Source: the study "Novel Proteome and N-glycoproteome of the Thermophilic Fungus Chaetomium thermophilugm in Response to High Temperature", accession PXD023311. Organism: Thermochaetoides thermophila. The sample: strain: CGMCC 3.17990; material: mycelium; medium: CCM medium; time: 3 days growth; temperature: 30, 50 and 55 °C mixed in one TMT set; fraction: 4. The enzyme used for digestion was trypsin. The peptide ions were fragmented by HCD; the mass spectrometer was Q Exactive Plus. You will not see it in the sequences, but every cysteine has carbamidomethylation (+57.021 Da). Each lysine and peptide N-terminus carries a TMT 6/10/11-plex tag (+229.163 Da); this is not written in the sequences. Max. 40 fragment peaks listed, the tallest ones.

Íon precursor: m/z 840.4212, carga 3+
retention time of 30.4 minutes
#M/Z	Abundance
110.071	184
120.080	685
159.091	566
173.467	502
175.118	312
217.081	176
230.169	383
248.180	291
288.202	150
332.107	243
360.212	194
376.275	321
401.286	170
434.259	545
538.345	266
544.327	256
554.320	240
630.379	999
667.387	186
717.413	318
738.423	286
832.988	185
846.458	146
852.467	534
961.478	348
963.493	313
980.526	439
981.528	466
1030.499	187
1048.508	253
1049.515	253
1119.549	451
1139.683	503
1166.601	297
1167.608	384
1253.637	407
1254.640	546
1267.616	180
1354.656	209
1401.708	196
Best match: GFPVSEDSAFSWQNAEHILR
Confidence in the match: 0.99
Molecular formula: C111[13C]4H168N29[15N]O34; Calculated monoisotopic mass: 2518.2444 Da; Error: -1.0 ppm; Backbone bonds with an ion: 17 of 19; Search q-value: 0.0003; Source protein: Gamma-glutamyltransferase-like protein (CTHT_0061780, G0SFE7); Residues: 168-187; Protein's organism: Chaetomium thermophilum; Measured neutral mass: 2518.242 Da
Matched peaks:
* 630.379 = b4
* 120.080 = Imm-F
* 159.091 = Imm-W
* 1254.640 = y10 13C
* 434.259 = b2
* 852.467 = y7
* 981.528 = y8 13C
* 1119.549 = b9
* 980.526 = y8
* 1253.637 = y10
* 1167.608 = y9 13C
* 230.169 = intact tag
* 961.478 = b7
* 717.413 = b5
* 963.493 = y8-NH3
* 175.118 = y1
* 1166.601 = y9
* 738.423 = y6
* 538.345 = y4
* 1048.508 = b8
* 1049.515 = b8 13C
* 332.107 = int. SED
* 1030.499 = b8-H2O
* 667.387 = y5
* 110.071 = Imm-H
* 217.081 = int. SE
* 401.286 = y3
* 288.202 = y2
* 846.458 = b6